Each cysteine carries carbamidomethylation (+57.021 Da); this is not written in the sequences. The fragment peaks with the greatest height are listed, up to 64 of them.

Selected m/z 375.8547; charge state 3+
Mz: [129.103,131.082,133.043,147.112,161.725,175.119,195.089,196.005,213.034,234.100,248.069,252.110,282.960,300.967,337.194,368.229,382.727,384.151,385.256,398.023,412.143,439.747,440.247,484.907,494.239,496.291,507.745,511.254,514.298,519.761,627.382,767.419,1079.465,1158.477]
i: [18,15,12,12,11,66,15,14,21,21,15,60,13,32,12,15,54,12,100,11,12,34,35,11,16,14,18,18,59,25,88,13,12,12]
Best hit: SCGGHLEPLR
Reliability: confident, 99%
Alternative assignments: nothing close
PTMs: only the fixed ones; Chemical formula: C46H76N16O15S; Error: +2.3 ppm; Intensity explained: 69%; Observed mass: 1124.542 Da; Residues the ladder does not order: P8-L9
Peak assignments: 133.043 [C(cam) immonium] | 175.119 [y1] | 195.089 [int. GH] | 248.069 [b2] | 252.110 [int. GGH] | 368.229 [y3-NH3] | 382.727 [y6++] | 385.256 [y3] | 412.143 [int. CGGH] | 439.747 [y8++] | 440.247 [y8++ isotope] | 496.291 [y4-H2O] | 511.254 [y9-NH3++] | 514.298 [y4] | 519.761 [y9++] | 627.382 [y5]

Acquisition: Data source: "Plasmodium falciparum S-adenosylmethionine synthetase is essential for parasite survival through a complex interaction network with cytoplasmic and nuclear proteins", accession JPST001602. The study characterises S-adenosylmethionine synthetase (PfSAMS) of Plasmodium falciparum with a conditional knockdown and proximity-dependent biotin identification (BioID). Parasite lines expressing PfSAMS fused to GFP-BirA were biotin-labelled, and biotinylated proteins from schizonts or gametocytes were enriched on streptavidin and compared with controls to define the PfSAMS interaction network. Sample details: organism: Plasmodium falciparum; strain: NF54; extract: streptavidin pull-down of biotinylated proteins; method: nanoLC-MS/MS Orbitrap Exploris 480 DDA positive mode. Enzyme used for proteolysis: trypsin. Which fragmentation method? HCD.